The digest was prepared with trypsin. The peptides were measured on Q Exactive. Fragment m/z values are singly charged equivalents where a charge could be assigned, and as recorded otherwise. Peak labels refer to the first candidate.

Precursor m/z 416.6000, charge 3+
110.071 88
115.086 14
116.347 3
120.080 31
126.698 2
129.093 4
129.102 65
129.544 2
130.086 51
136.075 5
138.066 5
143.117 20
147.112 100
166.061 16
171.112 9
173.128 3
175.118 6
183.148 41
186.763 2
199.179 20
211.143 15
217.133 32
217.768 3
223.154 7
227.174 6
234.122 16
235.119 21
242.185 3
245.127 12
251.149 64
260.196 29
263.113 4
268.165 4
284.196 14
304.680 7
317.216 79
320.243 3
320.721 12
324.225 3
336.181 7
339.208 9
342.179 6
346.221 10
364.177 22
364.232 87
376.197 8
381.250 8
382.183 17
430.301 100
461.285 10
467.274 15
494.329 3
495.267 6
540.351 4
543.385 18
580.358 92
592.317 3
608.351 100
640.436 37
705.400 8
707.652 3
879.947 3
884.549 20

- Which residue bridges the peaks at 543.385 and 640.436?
  The gap amounts to 97.051; the matching residue is proline (P) at residue mass 97.053.

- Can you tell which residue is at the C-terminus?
  K = lysine.

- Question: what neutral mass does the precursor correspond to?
  Take the m/z, subtract 1.00728, multiply what remains by 3, and you get 1246.778 Da.

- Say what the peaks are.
  147.112 y1, 260.196 y2, 317.216 y3, 430.301 y4, 543.385 y5, 640.436 y6, 320.721 y6++, 884.549 y8, 227.174 b2, 364.232 b3, 461.285 b4, 608.351 b5, 304.680 b5++, 705.400 b6, 129.102 y1-H2O, 130.086 y1-NH3, 242.185 y2-H2O, 346.221 b3-H2O, 199.179 a2, 580.358 a5, 143.117 internal-IG-CO, 171.112 internal-IG, 183.148 internal-PI-CO, 211.143 internal-PI, 217.133 internal-PF-CO, 223.154 internal-LH-CO, 235.119 internal-HP, 245.127 internal-PF, 251.149 internal-LH, 284.196 internal-IIG, 324.225 internal-PII, 342.179 internal-PFP, 381.250 internal-PIIG, 382.183 internal-HPF, 494.329 internal-PIIGL, 495.267 internal-LHPF, 110.071 imm H, 120.080 imm F

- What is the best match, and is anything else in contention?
  - LLHPFPIIGLK - very high, 99%